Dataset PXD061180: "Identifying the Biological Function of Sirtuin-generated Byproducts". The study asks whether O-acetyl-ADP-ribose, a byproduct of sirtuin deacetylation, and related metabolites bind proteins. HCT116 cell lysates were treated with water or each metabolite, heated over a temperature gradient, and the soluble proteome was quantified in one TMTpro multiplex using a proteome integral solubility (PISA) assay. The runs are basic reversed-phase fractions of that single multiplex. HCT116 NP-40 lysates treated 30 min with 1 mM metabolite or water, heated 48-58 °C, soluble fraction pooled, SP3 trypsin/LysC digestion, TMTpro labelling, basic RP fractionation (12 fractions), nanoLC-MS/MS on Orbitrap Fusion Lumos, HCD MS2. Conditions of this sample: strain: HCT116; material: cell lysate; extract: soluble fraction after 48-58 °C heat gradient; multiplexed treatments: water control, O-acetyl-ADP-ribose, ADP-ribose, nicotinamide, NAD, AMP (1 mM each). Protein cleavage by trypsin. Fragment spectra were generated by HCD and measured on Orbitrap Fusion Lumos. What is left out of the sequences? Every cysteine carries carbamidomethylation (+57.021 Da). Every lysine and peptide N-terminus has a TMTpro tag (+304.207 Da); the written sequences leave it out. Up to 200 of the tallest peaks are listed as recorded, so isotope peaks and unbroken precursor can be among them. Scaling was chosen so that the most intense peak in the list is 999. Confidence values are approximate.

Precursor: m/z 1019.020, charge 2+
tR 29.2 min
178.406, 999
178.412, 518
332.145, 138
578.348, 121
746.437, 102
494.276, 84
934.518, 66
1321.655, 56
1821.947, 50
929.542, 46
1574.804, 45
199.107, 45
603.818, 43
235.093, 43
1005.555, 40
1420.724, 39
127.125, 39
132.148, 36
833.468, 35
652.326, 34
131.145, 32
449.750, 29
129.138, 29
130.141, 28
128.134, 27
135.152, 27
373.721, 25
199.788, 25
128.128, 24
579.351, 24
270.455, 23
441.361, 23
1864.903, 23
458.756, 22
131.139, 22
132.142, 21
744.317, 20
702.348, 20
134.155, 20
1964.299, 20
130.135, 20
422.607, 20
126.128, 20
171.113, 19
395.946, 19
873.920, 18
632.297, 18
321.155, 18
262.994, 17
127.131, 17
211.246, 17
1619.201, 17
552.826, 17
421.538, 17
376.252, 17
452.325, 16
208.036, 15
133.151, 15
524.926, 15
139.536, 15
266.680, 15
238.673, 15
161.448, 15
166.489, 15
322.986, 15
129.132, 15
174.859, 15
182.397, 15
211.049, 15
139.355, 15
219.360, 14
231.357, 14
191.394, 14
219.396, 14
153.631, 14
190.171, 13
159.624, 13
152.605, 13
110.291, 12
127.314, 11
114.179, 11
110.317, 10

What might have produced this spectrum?
1. ATTPASTANSDVATIPTD [confident]

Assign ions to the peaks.
y2 at 235.093, y3 at 332.145, b1 at 376.252, b3 at 578.348, b5 at 746.437, b6 at 833.468, b7 at 934.518, b8 at 1005.555, b11 at 1321.655, b12 at 1420.724, b14-18 at 1574.804, reporter at 126.128, reporter at 127.125, reporter at 127.131, reporter at 128.128, reporter at 128.134, reporter at 129.132, reporter at 129.138, reporter at 130.135, reporter at 130.141, reporter at 131.139, reporter at 131.145, reporter at 132.142, reporter at 132.148, reporter at 133.151, reporter at 134.155, reporter at 135.152, b3 M+1 at 579.351

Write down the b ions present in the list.
b1, b3, b5, b6, b7, b8, b11 and b12.

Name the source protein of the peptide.
C-Jun-amino-terminal kinase-interacting protein 4 (SPAG9, O60271), residues 274 to 291.

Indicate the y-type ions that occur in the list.
y2 and y3.